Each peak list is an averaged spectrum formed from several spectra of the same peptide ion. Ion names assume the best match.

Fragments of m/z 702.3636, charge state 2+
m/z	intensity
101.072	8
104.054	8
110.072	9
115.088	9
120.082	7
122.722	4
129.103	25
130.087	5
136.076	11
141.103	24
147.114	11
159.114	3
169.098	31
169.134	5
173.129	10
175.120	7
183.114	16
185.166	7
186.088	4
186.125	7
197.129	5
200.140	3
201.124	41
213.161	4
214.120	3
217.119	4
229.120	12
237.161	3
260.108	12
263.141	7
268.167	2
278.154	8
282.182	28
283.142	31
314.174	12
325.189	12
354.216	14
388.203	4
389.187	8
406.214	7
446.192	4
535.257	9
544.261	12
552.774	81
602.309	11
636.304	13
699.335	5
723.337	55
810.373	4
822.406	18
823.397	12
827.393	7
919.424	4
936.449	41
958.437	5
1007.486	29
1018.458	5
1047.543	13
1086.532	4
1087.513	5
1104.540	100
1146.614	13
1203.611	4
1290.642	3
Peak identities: 147.114 y1; 278.154 y2; 406.214 y3; 535.257 y4; 636.304 y5; 723.337 y6; 822.406 y7; 936.449 y8; 1007.486 y9; 1104.540 y10; 552.774 y10++; 1203.611 y11; 602.309 y11++; 1290.642 y12; 201.124 b2; 129.103 y1-H2O; 130.087 y1-NH3; 388.203 y3-H2O; 389.187 y3-NH3; 919.424 y8-NH3; 1086.532 y10-H2O; 1087.513 y10-NH3; 544.261 y10-NH3++; 183.114 b2-H2O; 282.182 b3-H2O; 173.129 a2; 141.103 internal PA-CO; 169.098 internal PA; 169.134 internal VP-CO; 186.088 internal AN; 186.125 internal NV-CO; 197.129 internal VP; 214.120 internal NV; 260.108 internal QM; 268.167 internal VPA; 283.142 internal PAN; 446.192 internal STEQ; 101.072 immonium Q; 104.054 immonium M; 823.397 y7 isotope
Matches:
#1 LSVPANVSTEQMK - 0.99
Modified residues: none
Intensity explained: 80%

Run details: The biological source of the sample is Escherichia coli. The experiment used HCD for fragmentation.